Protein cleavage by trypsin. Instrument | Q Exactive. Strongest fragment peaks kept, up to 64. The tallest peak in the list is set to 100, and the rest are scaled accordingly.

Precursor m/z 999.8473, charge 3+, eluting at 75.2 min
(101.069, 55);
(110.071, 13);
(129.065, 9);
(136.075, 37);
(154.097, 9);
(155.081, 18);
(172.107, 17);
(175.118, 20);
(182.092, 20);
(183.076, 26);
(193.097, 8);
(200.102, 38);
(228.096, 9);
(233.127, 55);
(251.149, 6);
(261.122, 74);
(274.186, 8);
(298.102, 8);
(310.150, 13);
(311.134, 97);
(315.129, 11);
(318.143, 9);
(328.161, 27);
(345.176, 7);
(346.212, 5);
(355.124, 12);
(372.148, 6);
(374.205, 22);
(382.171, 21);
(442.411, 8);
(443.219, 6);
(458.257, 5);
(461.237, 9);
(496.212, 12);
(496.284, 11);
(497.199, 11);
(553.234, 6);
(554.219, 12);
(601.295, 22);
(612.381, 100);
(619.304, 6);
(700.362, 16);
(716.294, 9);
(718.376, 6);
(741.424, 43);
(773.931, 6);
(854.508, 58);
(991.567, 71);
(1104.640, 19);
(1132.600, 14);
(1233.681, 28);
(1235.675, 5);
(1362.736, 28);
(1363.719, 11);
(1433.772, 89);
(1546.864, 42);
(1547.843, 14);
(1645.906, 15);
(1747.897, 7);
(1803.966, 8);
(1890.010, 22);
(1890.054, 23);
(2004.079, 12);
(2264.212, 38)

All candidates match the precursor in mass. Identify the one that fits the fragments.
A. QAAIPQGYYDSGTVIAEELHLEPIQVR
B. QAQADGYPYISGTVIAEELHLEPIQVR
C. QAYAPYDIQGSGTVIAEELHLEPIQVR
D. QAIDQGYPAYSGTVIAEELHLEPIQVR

Select B (QAQADGYPYISGTVIAEELHLEPIQVR). Compare the matched b and y ions: 16 for A, 20 for B, 16 for C and 16 for D.

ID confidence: almost certain
Identified fragments: 101.069 is a1, 110.071 is immonium H, 136.075 is immonium Y, 172.107 is a2, 175.118 is y1, 182.092 is b2-H2O, 183.076 is b2-NH3, 200.102 is b2, 233.127 is int(YP-CO), 251.149 is int(LH), 261.122 is int(YP), 274.186 is y2, 310.150 is b3-H2O, 311.134 is b3-NH3, 315.129 is int(QAD), 318.143 is int(GYP), 328.161 is b3, 345.176 is int(SGTV), 372.148 is int(QADG), 374.205 is int(PYI), 382.171 is b4-NH3, 461.237 is int(PYIS), 496.212 is b5-H2O, 496.284 is y8++, 497.199 is b5-NH3, 553.234 is b6-H2O, 554.219 is b6-NH3, 612.381 is y5, 619.304 is int(PYISGT), 716.294 is b7-H2O, 741.424 is y6, 773.931 is y13++, 854.508 is y7, 991.567 is y8, 1104.640 is y9, 1132.600 is y20++, 1233.681 is y10, 1362.736 is y11, 1433.772 is y12, 1546.864 is y13, 1645.906 is y14, 1803.966 is y16, 2004.079 is y18, 2264.212 is y20